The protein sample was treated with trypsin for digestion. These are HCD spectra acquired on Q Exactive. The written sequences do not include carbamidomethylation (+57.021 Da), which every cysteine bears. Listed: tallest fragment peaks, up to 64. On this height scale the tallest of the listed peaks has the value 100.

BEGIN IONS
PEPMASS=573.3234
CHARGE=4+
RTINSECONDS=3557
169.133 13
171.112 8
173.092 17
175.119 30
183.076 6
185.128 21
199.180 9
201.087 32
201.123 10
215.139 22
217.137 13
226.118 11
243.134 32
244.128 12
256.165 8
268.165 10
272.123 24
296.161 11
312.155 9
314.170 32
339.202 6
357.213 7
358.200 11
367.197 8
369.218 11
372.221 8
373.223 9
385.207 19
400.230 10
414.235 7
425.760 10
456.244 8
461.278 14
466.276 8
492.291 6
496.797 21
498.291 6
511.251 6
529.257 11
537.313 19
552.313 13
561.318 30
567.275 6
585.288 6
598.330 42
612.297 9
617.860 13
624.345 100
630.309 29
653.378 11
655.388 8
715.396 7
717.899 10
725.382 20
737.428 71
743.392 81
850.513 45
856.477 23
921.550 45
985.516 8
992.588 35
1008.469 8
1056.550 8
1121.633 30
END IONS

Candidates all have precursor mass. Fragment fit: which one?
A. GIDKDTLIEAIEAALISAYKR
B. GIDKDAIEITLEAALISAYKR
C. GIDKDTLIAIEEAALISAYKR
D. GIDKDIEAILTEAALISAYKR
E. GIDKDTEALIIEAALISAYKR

Option: A; peptide: GIDKDTLIEAIEAALISAYKR. A count of matched b and y ions gives 25 for A, 19 for B, 21 for C, 17 for D and 20 for E.

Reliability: 99%
Fragment annotation:
171.112 b2
173.092 internal-EA-CO
175.119 y1
183.076 internal-EA-H2O
185.128 internal-AI
201.087 internal-EA
201.123 internal-IS
215.139 internal-TL
243.134 internal-IE
244.128 internal-DK
256.165 internal-AAL
272.123 internal-EAA
296.161 internal-IEA-H2O
314.170 internal-IEA
357.213 internal-IDK
369.218 y6++
385.207 internal-AIEA
414.235 b4
425.760 y7++
461.278 y8++
466.276 y3
496.797 y9++
511.251 b5-H2O
529.257 b5
537.313 y4
552.313 y10-H2O++
561.318 y10++
612.297 b6-H2O
617.860 y11++
624.345 y5
630.309 b6
653.378 y12++
715.396 a7
717.899 y13++
725.382 b7-H2O
737.428 y6
743.392 b7
850.513 y7
856.477 b8
921.550 y8
985.516 b9
992.588 y9
1056.550 b10
1121.633 y10